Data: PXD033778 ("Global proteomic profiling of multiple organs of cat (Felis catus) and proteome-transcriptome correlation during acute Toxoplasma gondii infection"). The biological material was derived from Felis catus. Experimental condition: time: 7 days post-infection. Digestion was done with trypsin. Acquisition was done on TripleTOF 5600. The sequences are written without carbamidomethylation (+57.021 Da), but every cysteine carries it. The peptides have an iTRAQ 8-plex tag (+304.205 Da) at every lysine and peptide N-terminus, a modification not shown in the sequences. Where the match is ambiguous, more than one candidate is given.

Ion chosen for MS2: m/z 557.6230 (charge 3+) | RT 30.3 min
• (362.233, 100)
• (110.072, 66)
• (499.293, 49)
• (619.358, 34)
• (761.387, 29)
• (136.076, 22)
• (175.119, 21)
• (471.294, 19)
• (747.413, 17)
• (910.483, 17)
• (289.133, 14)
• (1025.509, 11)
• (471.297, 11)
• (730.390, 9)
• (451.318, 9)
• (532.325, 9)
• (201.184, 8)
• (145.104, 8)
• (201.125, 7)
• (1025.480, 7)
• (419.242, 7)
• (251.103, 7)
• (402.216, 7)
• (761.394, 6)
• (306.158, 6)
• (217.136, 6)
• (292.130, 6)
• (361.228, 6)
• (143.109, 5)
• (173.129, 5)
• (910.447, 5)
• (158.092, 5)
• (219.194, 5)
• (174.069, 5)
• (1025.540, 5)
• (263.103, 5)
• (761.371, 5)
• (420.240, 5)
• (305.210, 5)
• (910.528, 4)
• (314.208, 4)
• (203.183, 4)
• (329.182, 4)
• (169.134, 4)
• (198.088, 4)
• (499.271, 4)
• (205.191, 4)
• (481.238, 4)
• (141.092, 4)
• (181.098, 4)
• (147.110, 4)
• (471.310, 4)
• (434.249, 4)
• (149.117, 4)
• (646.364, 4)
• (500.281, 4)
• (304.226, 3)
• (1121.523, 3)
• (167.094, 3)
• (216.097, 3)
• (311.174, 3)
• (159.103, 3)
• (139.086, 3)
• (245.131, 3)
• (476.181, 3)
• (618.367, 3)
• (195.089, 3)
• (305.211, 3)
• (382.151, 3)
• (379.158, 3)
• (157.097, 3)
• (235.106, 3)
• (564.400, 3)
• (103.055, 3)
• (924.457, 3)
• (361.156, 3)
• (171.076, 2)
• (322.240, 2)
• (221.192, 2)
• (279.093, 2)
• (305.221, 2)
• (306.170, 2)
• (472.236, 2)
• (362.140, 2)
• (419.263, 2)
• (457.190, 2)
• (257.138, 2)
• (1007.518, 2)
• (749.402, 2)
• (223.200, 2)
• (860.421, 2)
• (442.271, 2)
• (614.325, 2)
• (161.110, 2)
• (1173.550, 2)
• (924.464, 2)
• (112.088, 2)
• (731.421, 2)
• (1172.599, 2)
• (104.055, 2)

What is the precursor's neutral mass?
1669.847 Da, the result of (m/z minus 1.00728) times 3.

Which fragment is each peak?
362.233 = b1, 110.072 = H immonium, 499.293 = b2, 619.358 = y5, 761.387 = b4, 136.076 = Y immonium, 175.119 = y1, 747.413 = y6, 910.483 = y7, 289.133 = y2-NH3, 1025.509 = y8, 471.297 = a2, 730.390 = y6-NH3, 532.325 = y4, 201.125 = internal-SL, 419.242 = y3, 402.216 = y3-NH3, 306.158 = y2, 217.136 = internal-LM-CO, 292.130 = internal-YQ, 173.129 = internal-SL-CO, 158.092 = y1-NH3, 263.103 = internal-FD, 314.208 = internal-SLL, 329.182 = internal-QSL, 198.088 = internal-QS-H2O, 646.364 = b3, 1121.523 = b7-H2O, 216.097 = internal-QS, 245.131 = internal-LM, 618.367 = a3, 305.211 = cleaved tag, 379.158 = internal-YQS, 235.106 = internal-FD-CO, 924.457 = b5, 112.088 = R-NH3 immonium, 1172.599 = y9, 104.055 = M immonium

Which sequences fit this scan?
GHFDYQSLLMR, probability 99%

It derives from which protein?
Ubiquitin-conjugating enzyme E2 Z (UBE2Z, A0ABI7ZNZ7), residues 306 to 316.

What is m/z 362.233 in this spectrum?
The peak at m/z 362.233 belongs to b1, i.e. the first residue (G), charge 1+.